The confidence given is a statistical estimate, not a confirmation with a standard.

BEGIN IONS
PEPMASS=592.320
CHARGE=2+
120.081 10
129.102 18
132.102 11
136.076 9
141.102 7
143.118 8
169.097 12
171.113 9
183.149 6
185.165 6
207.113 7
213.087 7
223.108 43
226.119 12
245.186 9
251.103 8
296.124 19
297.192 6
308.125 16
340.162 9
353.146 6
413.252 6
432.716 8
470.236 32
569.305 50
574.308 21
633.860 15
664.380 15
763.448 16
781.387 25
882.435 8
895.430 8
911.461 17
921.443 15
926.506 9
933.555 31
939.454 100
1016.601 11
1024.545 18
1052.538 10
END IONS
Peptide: RPTDVPDTGLL (0.99)
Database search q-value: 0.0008
Neutral mass: 1182.625 Da
Order taken from the database: R1-D4, P6-D7
Labelled peaks:
132.102  y1+
143.118  internal-GL-CO
171.113  internal-GL
213.087  internal-PD
245.186  y2+
432.716  b8-H2O++
470.236  b4+
569.305  b5+
781.387  b7+
882.435  b8+
911.461  a9+
921.443  b9-H2O+
939.454  b9+
1024.545  a10+
1052.538  b10+

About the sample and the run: Sample organism: Caenorhabditis elegans. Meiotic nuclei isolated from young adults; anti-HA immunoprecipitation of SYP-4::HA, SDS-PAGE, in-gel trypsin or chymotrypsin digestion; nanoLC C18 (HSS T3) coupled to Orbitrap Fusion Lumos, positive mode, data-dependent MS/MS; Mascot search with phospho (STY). Conditions of this sample: strain: syp-4::ha(ie29); gfp::cosa-1(meIs8); genotype: HA-tagged SYP-4, GFP-tagged COSA-1; material: meiotic nuclei from germline; time: young adult (48 hours after L1); medium: peptone-enriched nematode growth medium with E. coli OP50; treatment: bait: anti-HA antibody (SYP-4::HA); extract: anti-HA immunoprecipitation, in-gel digestion. Proteins were subjected to digestion with chymotrypsin.